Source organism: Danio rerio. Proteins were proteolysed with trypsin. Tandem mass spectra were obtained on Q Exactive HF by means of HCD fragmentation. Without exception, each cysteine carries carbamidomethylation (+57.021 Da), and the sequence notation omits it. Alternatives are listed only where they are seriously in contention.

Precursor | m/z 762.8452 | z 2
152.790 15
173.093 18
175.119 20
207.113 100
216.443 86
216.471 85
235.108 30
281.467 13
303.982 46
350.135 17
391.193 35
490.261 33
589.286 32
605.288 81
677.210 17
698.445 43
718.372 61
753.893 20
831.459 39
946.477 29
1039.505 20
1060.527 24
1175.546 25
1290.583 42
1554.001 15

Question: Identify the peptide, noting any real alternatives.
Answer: {"SFDDNDLIDVSER": "99%"}

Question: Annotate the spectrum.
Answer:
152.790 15 unassigned
173.093 18 unassigned
175.119 20 y1
207.113 100 a2
216.443 86 unassigned
216.471 85 unassigned
235.108 30 b2
281.467 13 unassigned
303.982 46 unassigned
350.135 17 b3
391.193 35 y3
490.261 33 y4
589.286 32 unassigned
605.288 81 y5
677.210 17 b6-17
698.445 43 unassigned
718.372 61 y6
753.893 20 unassigned
831.459 39 y7
946.477 29 y8
1039.505 20 unassigned
1060.527 24 y9
1175.546 25 y10
1290.583 42 y11
1554.001 15 unassigned

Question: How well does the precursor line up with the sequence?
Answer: The calculated m/z equals 762.8443; accordingly, the error equals +1.2 ppm.

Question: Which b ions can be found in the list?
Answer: b2 and b3.

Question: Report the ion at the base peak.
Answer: That's a2 at m/z 207.113, in other words the first 2 residues (SF), charge 1+, minus CO.